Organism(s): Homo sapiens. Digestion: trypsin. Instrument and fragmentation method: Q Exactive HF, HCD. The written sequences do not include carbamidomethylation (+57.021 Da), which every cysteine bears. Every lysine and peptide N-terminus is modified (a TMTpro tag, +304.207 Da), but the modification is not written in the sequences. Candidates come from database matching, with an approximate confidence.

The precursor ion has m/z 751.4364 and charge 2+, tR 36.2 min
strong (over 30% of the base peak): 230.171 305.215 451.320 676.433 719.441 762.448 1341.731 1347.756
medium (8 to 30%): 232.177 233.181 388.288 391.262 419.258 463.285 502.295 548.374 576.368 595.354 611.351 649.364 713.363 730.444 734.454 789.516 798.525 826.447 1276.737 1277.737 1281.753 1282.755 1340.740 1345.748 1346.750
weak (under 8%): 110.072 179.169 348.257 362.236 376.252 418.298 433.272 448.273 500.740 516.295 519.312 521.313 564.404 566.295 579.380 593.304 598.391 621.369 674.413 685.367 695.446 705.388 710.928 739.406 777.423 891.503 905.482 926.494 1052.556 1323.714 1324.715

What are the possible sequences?
NM[+15.9949]FLPQK
Confidence: very strong

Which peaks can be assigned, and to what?
305.215 (intact tag), 391.262 (a1), 419.258 (b1), 451.320 (y1), 502.295 (b2-CH4SO), 566.295 (b2), 579.380 (y2), 649.364 (b3-CH4SO), 676.433 (y3), 685.367 (a3), 713.363 (b3), 719.441 (parent-CH4SO^2), 762.448 (b4-CH4SO), 789.516 (y4), 826.447 (b4), 905.482 (b5-H2O)

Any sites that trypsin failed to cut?
None present.

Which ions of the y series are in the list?
y1, y2, y3 and y4.

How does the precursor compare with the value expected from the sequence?
With a calculated m/z of 751.4383, the error comes to -2.5 ppm.